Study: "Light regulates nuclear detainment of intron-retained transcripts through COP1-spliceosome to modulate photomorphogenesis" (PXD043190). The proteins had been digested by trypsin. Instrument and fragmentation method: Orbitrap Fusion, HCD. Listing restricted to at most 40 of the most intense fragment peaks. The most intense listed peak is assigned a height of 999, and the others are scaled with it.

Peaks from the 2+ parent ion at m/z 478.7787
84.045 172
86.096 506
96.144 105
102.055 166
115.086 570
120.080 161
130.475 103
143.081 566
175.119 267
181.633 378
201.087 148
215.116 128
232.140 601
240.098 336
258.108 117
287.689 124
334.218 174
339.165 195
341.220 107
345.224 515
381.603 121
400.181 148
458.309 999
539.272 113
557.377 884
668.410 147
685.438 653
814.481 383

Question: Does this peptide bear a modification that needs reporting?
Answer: No, there is none to report.

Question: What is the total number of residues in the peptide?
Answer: It has 9 residues.

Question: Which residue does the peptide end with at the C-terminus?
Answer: Arginine, i.e. R.

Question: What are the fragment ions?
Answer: 175.119 (y1) | 232.140 (y2) | 345.224 (y3) | 458.309 (y4) | 557.377 (y5) | 685.438 (y6) | 814.481 (y7) | 143.081 (b2) | 400.181 (b4) | 215.116 (y2-NH3) | 668.410 (y6-NH3) | 115.086 (a2) | 201.087 (internal-AE) | 240.098 (internal-EQ-H2O) | 258.108 (internal-EQ) | 341.220 (internal-QVL) | 84.045 (immonium E-H2O) | 86.096 (immonium L/I) | 102.055 (immonium E)

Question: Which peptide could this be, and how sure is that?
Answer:
1. AAEQVLIGR 99%